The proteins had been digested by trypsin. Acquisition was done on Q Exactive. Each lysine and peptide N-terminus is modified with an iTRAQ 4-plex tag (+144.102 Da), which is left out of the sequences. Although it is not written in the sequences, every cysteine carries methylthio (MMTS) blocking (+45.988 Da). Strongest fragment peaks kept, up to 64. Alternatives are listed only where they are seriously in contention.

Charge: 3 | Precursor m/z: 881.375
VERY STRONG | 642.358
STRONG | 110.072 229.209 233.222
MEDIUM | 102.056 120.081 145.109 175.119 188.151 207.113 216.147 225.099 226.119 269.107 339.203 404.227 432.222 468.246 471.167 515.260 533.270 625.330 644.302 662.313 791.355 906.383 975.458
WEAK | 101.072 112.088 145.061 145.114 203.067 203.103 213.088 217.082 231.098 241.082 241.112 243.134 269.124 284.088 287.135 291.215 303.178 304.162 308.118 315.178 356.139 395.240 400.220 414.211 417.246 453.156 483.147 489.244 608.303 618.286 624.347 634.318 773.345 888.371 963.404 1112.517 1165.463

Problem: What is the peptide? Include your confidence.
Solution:
1) ASETEEN(deam)GSDSFMHSMDPQLER | 99%

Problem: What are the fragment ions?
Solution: [(101.072, "immonium Q"), (102.056, "immonium E"), (110.072, "immonium H"), (112.088, "immonium R-NH3"), (120.081, "immonium F"), (145.061, "int. GS"), (145.109, "cleaved tag"), (175.119, "y1"), (188.151, "a1"), (203.067, "int. SD"), (203.103, "int. ET-CO"), (213.088, "int. DP"), (216.147, "b1"), (217.082, "int. SE"), (225.099, "int. HS"), (226.119, "int. PQ"), (231.098, "int. ET"), (241.112, "int. MH-CO"), (243.134, "int. LE"), (269.107, "int. MH"), (287.135, "y2-NH3"), (303.178, "b2"), (304.162, "y2"), (339.203, "int. PQL"), (356.139, "int. MHS"), (400.220, "y3-NH3"), (404.227, "a3"), (414.211, "b3-H2O"), (417.246, "y3"), (432.222, "b3"), (468.246, "int. PQLE"), (471.167, "int. HSMD"), (515.260, "b4-H2O"), (533.270, "b4"), (624.347, "y5-H2O"), (625.330, "y5-NH3"), (634.318, "a5"), (642.358, "y5"), (644.302, "b5-H2O"), (662.313, "b5"), (773.345, "b6-H2O"), (791.355, "b6"), (888.371, "b7-H2O"), (906.383, "b7"), (963.404, "b8"), (975.458, "y8"), (1112.517, "y9"), (1165.463, "b10")]

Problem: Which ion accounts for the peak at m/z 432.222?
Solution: m/z 432.222: b3, the first 3 residues (ASE), charge 1+.

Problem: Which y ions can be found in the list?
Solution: y1, y2, y3, y5, y8 and y9.

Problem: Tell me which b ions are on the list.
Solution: b1, b2, b3, b4, b5, b6, b7, b8 and b10.

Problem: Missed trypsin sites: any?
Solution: There are none.